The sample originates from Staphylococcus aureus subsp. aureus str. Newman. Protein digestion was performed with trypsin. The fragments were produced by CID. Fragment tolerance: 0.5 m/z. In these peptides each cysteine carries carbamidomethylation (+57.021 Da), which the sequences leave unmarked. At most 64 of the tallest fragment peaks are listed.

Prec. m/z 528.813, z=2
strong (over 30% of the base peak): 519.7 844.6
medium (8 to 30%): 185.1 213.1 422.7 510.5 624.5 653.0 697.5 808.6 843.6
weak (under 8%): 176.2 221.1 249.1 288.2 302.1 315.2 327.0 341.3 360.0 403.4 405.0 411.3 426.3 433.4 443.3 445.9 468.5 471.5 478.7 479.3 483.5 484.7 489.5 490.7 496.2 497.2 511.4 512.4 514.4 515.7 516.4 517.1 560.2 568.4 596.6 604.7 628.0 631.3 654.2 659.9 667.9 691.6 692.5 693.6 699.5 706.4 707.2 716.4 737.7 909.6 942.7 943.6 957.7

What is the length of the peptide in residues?
Residue count: 9.

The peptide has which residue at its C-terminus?
Lysine, written K.

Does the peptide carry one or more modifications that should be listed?
Yes. The peptide carries the following: a heavy SILAC label on K9.

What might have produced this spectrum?
VLFENISVK(+8), probability 99%

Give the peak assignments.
{"a2": 185.1, "b2": 213.1, "y3": 341.3, "y7++": 422.7, "precursor-H2O++": 519.7, "y5": 568.4, "y6": 697.5, "b6-NH3": 699.5, "b6": 716.4, "y7": 844.6, "y8": 957.7}

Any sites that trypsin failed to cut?
No missed sites.